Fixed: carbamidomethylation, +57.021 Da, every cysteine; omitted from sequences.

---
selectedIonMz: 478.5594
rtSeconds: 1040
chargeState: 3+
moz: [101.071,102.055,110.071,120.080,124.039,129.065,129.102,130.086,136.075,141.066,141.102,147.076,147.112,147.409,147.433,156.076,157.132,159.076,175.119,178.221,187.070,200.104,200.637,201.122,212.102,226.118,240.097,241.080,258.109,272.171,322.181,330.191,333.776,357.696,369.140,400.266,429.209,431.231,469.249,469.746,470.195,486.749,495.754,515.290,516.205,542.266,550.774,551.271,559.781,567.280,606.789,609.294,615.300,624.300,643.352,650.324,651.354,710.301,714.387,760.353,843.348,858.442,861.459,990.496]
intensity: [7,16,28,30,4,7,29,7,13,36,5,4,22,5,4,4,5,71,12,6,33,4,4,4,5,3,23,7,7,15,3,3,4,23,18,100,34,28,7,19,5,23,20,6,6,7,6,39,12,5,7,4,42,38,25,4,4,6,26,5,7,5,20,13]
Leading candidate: GEEQEFAQDPRK - 99%
Modified residues: none
Calculated mass: 1432.6583 Da
Mass error: -1.3 ppm
Intensity explained: 68%
Termini: one end was not made by the enzyme
Fragment ions: 400.266 (y3) | 159.076 (a2) | 615.300 (y10-H2O++) | 551.271 (y9-NH3++) | 624.300 (y10++) | 187.070 (b2) | 120.080 (Imm-F) | 129.102 (y1-H2O) | 431.231 (y7++) | 714.387 (y6) | 643.352 (y5) | 240.097 (int(EQ-H2O)) | 486.749 (y8-H2O++) | 357.696 (y6++) | 147.112 (y1) | 861.459 (y7) | 495.754 (y8++) | 102.055 (Imm-E) | 990.496 (y8) | 559.781 (y9++) | 130.086 (y1-NH3) | 258.109 (int(EQ)) | 101.071 (Imm-Q) | 515.290 (y4) | 550.774 (y9-H2O++) | 200.104 (int(AQ)) | 200.637 (y3++) | 322.181 (y5++)

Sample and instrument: Conditions of this sample: run type: standard; material: synthetic tryptic peptide pool. Mass spectrometer Orbitrap Fusion ETD, fragmentation HCD. The sample consists of synthetic peptides.